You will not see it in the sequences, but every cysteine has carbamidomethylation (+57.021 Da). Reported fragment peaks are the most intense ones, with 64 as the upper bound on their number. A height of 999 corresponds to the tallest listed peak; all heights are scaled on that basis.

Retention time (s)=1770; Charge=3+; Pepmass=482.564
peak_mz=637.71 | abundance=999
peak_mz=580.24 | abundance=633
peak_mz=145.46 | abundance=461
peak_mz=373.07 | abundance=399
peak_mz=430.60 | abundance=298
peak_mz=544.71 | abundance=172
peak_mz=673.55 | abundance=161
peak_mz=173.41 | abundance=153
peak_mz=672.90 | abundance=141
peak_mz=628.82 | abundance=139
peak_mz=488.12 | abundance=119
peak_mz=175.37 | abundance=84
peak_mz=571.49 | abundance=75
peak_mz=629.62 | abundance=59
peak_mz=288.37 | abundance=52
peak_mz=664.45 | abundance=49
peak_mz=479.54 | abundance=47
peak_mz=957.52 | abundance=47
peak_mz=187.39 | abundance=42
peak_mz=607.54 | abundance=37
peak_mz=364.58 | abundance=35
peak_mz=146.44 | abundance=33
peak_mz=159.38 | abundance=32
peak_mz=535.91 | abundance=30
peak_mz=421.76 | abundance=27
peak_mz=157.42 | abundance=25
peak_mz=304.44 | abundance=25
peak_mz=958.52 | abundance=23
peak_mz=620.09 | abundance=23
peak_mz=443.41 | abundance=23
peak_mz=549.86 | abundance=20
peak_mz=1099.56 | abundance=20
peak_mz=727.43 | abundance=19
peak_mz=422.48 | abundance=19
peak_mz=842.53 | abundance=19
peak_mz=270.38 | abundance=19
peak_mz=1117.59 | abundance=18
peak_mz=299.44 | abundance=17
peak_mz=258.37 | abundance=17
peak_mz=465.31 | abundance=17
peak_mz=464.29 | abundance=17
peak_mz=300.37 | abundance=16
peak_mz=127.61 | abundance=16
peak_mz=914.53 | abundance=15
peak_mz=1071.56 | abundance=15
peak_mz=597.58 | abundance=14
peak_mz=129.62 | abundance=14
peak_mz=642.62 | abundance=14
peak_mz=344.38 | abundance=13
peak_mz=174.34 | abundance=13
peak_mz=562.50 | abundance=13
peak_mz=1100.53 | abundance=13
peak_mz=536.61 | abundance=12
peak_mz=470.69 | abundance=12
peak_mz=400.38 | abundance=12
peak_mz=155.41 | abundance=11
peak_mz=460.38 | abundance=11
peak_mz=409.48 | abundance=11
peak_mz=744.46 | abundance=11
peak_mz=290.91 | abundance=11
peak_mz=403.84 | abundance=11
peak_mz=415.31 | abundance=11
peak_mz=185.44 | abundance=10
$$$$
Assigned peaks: y1 at 175.37, y2 at 304.44, y5^2 at 373.07, y6^2 at 430.60, y7^2 at 488.12, y8^2 at 544.71, y9^2 at 580.24, y10^2 at 637.71, y11^2 at 672.90, b2 at 173.41, b3 at 288.37, y1-H2O at 157.42, y7-NH3 at 957.52, a2 at 145.46, y7-NH3 13C at 958.52
Matches:
1. TADALDDFHRER (very strong, 99%)
Modifications: none
Formula: C60H92N20O22
Monoisotopic mass: 1444.6695 Da
Matched intensity: 74%
Bonds covered: 9 of 11
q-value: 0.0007
Source protein: Acetyl-CoA carboxylase, putative (Tb08.10K10.720, Q57YR7)
Position in protein: 1878-1889
Species: Trypanosoma brucei
Measured neutral mass: 1444.670 Da

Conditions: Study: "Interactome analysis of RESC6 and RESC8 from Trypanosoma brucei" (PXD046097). The sample originates from Trypanosoma brucei. Sample conditions: strain: procyclic form 29-13; material: mitochondrial extract; extract: streptavidin pulldown of biotinylated proteins; genotype: parental (no TurboID). Protease used: trypsin. Setup: Orbitrap Fusion Lumos, HCD. Low-resolution MS/MS; allow 0.5 m/z on fragment masses.